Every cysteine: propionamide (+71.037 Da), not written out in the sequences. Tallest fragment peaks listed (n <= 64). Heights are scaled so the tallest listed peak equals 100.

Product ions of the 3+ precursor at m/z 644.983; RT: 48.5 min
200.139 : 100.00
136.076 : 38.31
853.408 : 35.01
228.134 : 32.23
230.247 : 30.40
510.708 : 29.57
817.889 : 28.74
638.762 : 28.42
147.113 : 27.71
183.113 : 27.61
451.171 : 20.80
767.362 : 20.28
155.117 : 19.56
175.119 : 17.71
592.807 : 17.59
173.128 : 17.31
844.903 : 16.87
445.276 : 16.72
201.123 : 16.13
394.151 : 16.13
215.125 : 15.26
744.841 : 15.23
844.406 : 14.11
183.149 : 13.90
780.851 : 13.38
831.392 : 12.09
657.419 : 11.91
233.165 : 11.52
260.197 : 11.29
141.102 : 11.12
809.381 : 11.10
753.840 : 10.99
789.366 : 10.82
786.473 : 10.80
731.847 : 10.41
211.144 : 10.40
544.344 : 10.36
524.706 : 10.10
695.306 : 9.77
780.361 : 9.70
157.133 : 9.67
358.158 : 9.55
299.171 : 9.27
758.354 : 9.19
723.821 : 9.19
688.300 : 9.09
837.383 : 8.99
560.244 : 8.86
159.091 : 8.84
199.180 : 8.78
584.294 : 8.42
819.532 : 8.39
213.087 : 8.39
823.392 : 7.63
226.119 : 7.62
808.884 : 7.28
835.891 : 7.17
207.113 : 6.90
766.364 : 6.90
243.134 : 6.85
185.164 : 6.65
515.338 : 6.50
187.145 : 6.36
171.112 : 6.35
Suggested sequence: NLATAYDNFVELVANLK plus a calcium ion in place of two protons (+37.947 Da), site not determined [good, 90%]
Measured neutral mass: 1931.927 Da
Peaks accounted for: 136.076 Imm-Y, 147.113 y1, 171.112 VA internal, 200.139 a2, 228.134 b2, 243.134 EL internal, 260.197 y2, 299.171 b3, 445.276 y4, 544.344 y5, 731.847 y12 2+, 758.354 y13-H2O 2+, 767.362 y13 2+, 786.473 y7, 808.884 y14-H2O 2+, 809.381 y14-NH3 2+, 817.889 y14 2+, 844.406 y15-H2O 2+, 844.903 y15-H2O 2+ iso1, 853.408 y15 2+

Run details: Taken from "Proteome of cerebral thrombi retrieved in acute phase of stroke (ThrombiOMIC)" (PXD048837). Sampled organism(s): Homo sapiens. Sample conditions: material: cerebral thrombus; clinical group: acute ischemic stroke with large vessel occlusion; treatment: mechanical thrombectomy; extract: gel portion 130-40 kDa, in-gel tryptic digest. The protease here was trypsin. Instrument: Q Exactive; fragmentation: HCD.